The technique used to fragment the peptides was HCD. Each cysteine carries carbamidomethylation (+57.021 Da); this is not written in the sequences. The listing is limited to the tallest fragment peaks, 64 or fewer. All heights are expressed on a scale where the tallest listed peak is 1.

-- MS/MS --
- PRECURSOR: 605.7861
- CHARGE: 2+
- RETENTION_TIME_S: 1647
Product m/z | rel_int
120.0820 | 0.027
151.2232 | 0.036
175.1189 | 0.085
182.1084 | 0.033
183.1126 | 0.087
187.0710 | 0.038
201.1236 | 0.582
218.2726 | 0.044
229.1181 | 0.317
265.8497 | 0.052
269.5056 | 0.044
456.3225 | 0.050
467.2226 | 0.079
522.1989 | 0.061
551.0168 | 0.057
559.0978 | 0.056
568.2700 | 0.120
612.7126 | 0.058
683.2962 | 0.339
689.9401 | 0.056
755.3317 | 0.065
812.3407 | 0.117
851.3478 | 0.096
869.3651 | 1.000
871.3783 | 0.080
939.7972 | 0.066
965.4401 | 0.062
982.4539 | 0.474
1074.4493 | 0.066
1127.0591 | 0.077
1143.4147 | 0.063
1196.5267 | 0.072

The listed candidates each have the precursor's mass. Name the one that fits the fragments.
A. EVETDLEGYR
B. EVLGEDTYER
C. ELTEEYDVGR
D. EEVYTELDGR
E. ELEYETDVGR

B fits best. The matched b and y ions number 3 for A, 8 for B, 1 for C, 1 for D and 1 for E.

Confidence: 0.99
Ion assignments: y1 175.1189, y3 467.2226, y4 568.2700, y5 683.2962, y6 812.3407, y7 869.3651, y8 982.4539, b2 229.1181, y7-H2O 851.3478, a2 201.1236, internal GE 187.0710